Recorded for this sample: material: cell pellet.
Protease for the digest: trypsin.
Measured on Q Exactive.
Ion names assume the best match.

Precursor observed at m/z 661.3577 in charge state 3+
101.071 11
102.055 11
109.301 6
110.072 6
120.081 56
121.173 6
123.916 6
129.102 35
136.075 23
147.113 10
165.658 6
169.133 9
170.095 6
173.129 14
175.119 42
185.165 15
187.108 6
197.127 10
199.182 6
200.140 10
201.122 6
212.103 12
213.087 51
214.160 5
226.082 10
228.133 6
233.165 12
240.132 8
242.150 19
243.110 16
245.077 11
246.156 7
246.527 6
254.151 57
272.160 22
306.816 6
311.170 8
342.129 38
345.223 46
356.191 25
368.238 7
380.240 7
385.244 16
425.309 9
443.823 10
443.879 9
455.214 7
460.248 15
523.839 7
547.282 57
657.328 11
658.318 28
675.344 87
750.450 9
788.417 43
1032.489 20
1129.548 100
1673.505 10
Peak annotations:
175.119  y1 +R
246.156  y2 +A
345.223  y3 +V
460.248  y4 +D
547.282  y5 +S
675.344  y6 +Q
788.417  y7 +I
1032.489  y9 +DE
1129.548  y10 +P
272.160  b3 +ASI
385.244  b4 +I
657.328  y6-H2O
658.318  y6-NH3
254.151  b3-H2O
173.129  int. SI-CO
200.140  int. NL-CO
201.122  int. SI
213.087  int. PD
228.133  int. NL
242.150  int. LQ
243.110  int. QN
245.077  int. DE
342.129  int. PDE
356.191  int. LQN
455.214  int. LPDE
101.071  immonium Q
102.055  immonium E
Sequences that fit:
1. ASIILQNLPDEIQSDVAR | 99%
Molecular formula: C85H144N24O30
Precursor mass error: +1.6 ppm
Matched intensity: 69%
Protein: Flagellar motor switch protein FliG (fliG, A0A0B7GV22)
Residues: 161-178